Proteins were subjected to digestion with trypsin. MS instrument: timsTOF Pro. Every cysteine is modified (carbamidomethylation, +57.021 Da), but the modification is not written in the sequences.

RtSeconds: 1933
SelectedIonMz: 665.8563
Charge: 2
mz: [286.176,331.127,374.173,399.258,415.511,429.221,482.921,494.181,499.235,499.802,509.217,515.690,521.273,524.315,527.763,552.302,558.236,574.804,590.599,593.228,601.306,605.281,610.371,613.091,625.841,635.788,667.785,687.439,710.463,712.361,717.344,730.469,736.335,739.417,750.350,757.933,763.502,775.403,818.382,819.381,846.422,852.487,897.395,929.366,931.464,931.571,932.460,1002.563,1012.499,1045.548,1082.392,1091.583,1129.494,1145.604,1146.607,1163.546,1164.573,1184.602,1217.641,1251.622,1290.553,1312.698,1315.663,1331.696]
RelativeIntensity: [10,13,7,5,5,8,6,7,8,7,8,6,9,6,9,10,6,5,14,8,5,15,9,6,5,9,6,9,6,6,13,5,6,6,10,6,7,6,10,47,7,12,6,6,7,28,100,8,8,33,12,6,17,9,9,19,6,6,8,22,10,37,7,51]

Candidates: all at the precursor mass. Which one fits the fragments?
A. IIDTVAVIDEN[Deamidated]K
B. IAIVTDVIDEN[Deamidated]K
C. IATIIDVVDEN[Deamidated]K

It is C, IATIIDVVDEN[Deamidated]K.

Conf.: 95%
Fragment ions: y5 (605.281); y7 (819.381); y8 (932.460); y9 (1045.548); y10 (1146.607); y11 (1217.641); b3 (286.176); b4 (399.258); b11 (1184.602)